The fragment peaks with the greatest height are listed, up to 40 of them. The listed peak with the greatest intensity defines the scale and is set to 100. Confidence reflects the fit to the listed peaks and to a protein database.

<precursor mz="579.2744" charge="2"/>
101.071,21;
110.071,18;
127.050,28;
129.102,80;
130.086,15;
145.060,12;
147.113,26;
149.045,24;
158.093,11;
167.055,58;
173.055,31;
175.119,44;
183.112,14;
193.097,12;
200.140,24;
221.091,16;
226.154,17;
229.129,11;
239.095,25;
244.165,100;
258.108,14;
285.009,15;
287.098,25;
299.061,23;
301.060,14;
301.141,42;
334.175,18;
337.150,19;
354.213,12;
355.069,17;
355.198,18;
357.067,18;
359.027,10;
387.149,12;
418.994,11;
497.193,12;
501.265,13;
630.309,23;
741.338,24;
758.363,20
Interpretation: GDNLQEEQPK (confident, 99%)
Mods: none; Formula: C47H76N14O20; Calculated monoisotopic mass: 1156.5360 Da; Matched intensity: 47%; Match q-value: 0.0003; Protein: Xin actin-binding repeat-containing protein 1 (Xirp1, O70373); Order not fixed by the main ion series: G1-D2, E7-Q8
Peak identities:
| m/z | ion |
|---|---|
| 147.11 | y1 |
| 244.17 | y2 |
| 501.27 | y4 |
| 630.31 | y5 |
| 758.36 | y6 |
| 173.06 | b2 |
| 287.10 | b3 |
| 129.10 | y1-18 |
| 130.09 | y1-17 |
| 226.15 | y2-18 |
| 354.21 | y3-18 |
| 355.20 | y3-17 |
| 741.34 | y6-17 |
| 145.06 | a2 |
| 387.15 | internal QEE |
| 101.07 | Imm-Q |

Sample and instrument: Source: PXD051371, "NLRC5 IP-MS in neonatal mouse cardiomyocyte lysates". The sample was sourced from Mus musculus. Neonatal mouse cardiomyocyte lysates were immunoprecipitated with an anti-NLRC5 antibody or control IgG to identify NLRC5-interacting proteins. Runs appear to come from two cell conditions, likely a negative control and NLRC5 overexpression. Digested with trypsin. MS instrument: Q Exactive HF | fragmentation: HCD.